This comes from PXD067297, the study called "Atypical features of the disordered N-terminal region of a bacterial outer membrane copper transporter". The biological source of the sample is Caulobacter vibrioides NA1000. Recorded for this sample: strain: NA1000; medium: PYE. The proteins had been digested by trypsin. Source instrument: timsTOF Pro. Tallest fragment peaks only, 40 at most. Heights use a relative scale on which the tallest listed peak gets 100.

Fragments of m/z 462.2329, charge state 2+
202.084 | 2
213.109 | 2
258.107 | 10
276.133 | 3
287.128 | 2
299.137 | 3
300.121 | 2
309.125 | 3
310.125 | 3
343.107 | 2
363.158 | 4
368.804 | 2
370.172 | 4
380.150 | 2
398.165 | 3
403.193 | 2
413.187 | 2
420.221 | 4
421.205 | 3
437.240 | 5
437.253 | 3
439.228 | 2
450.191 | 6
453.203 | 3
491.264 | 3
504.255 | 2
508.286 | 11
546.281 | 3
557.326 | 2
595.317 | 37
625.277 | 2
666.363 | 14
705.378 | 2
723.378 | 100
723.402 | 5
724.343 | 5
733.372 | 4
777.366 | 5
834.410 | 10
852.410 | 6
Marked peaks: [(258.107, "b(3)"), (398.165, "b(5)-18"), (420.221, "y(3)-17"), (421.205, "internal SAYV"), (437.253, "y(3)"), (491.264, "y(4)-17"), (508.286, "y(4)"), (595.317, "y(5)"), (666.363, "y(6)"), (705.378, "y(7)-18"), (723.378, "y(7)"), (834.410, "y(8)-18"), (852.410, "y(8)")]
Ranking:
  AEGASAYVR 99%
Calculated mass: 922.4508 Da; Bond coverage: 6 of 8; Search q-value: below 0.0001